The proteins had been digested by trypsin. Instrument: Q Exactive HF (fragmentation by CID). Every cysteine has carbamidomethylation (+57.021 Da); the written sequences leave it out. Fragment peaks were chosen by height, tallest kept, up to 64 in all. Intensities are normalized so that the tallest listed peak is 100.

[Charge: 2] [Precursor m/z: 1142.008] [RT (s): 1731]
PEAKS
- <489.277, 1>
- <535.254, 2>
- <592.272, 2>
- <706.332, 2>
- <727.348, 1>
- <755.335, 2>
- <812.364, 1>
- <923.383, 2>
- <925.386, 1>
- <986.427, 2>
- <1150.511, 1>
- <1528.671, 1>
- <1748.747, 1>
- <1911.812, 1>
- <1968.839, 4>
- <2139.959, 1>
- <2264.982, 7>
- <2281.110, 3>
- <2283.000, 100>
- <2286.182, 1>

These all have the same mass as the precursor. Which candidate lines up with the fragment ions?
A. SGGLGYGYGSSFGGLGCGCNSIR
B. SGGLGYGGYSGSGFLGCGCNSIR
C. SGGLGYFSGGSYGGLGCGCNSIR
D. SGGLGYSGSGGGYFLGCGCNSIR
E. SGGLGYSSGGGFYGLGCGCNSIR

Answer: A

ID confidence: 99%
Assigned peaks: 489.277 y4 | 706.332 y6 +GC | 923.383 y8 +GC | 1150.511 y11 +GGL | 1528.671 y15 | 1748.747 y17 +GY | 1911.812 y18 +Y | 1968.839 y19 +G | 535.254 b6 | 592.272 b7 +G | 755.335 b8 +Y | 812.364 b9 +G | 986.427 b11 +SS | 727.348 a8 | 2283.000 prec